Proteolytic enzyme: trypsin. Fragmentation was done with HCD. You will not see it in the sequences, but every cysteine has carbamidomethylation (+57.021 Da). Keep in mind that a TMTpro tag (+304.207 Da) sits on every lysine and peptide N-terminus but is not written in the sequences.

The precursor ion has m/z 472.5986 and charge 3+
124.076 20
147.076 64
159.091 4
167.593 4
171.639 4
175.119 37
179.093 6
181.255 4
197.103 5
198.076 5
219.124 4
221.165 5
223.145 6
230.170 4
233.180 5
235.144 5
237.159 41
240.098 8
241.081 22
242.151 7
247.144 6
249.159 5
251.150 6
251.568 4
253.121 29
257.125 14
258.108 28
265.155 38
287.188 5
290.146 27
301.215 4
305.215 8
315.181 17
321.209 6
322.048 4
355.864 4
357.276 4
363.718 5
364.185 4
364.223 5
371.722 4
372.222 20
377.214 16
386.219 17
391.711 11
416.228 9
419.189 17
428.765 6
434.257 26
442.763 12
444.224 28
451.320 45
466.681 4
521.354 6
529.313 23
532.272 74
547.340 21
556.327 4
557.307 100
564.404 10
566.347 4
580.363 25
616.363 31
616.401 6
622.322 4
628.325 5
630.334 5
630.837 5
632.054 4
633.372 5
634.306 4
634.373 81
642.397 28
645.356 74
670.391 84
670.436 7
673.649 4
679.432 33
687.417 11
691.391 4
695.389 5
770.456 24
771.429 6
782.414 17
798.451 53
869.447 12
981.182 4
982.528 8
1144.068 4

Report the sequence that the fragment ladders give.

The 3+ precursor ion, m/z 472.5986, has neutral mass 1414.774 Da.

The y ladder begins at 19.018 (water plus a proton) and is read from the C-terminus:
y1 175.119: +156.101 = R
y2 290.146: +115.027 = D
y3 419.189: +129.043 = E
y4 532.272: +113.083 = L/I
y5 645.356: +113.084 = L/I
y6 782.414: +137.058 = H
y7 869.447: +87.033 = S
y8 982.528: +113.081 = L/I
What is left from the last y ion to MH+: 433.25 = E with the terminal +304.21

b series, reading in from the N-terminus, initial value a proton (1.007):
b1 434.257: +433.250 = E with the terminal +304.21
b2 547.340: +113.083 = L/I
b3 634.373: +87.033 = S
b4 771.429: +137.056 = H

Match: ELSHLLEDR, calculated mass 1414.774 Da. The mass differences alone cannot distinguish L from I.

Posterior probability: 0.99
Matched peaks: 175.119 [y1] | 290.146 [y2] | 419.189 [y3] | 532.272 [y4] | 645.356 [y5] | 782.414 [y6] | 391.711 [y6^2] | 869.447 [y7] | 982.528 [y8] | 434.257 [b1] | 547.340 [b2] | 634.373 [b3] | 771.429 [b4] | 386.219 [b4^2] | 442.763 [b5^2] | 628.325 [y5-NH3] | 616.363 [b3-H2O] | 377.214 [b4-H2O^2] | 305.215 [whole tag]